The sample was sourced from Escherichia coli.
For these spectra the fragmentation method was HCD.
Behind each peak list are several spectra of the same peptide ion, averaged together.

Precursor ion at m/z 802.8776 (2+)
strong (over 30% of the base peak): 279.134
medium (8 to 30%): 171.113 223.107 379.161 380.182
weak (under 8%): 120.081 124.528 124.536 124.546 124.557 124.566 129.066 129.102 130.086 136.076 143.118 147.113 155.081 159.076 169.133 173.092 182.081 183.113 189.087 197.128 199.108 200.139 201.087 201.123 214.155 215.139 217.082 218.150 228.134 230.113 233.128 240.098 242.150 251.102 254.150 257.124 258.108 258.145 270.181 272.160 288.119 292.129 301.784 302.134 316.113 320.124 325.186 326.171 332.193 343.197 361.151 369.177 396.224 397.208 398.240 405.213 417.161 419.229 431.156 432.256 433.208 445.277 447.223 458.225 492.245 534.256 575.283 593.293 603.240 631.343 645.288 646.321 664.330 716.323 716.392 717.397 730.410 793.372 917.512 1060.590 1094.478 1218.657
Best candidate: SYQLTAEDFGLTPY
Certainty: high
Elemental formula: C74H105N15O25
Theoretical neutral mass: 1603.7406 Da
From protein: Bifunctional protein TrpGD (trpGD, P00904)
Protein positions: 442-455
Protein's organism: Escherichia coli
Order not shown by the fragments: S1-Y2, D8-L11
Labelled peaks: imm F at 120.081; imm Y at 136.076; int(GL-CO) at 143.118; int(TA-H2O) at 155.081; int(GL) at 171.113; int(TA) at 173.092; y(1) at 182.081; int(LT-H2O) at 197.128; int(TP) at 199.108; int(AE) at 201.087; int(QL-CO) at 214.155; int(LT) at 215.139; a(2) at 223.107; int(QL) at 242.150; b(2) at 251.102; int(GLT-H2O) at 254.150; int(GLT) at 272.160; y(2) at 279.134; int(YQ) at 292.129; int(TAE) at 302.134; int(AED) at 316.113; int(DFG) at 320.124; int(QLT-H2O) at 325.186; int(QLT) at 343.197; b(3)-H2O at 361.151; b(3) at 379.161; y(3) at 380.182; int(YQL) at 405.213; int(TAED) at 417.161; int(FGLT) at 419.229; int(DFGL) at 433.208; b(4) at 492.245; b(5)-H2O at 575.283; b(5) at 593.293; b(6)-H2O at 646.321; b(6) at 664.330; b(7) at 793.372; b(10)-H2O at 1094.478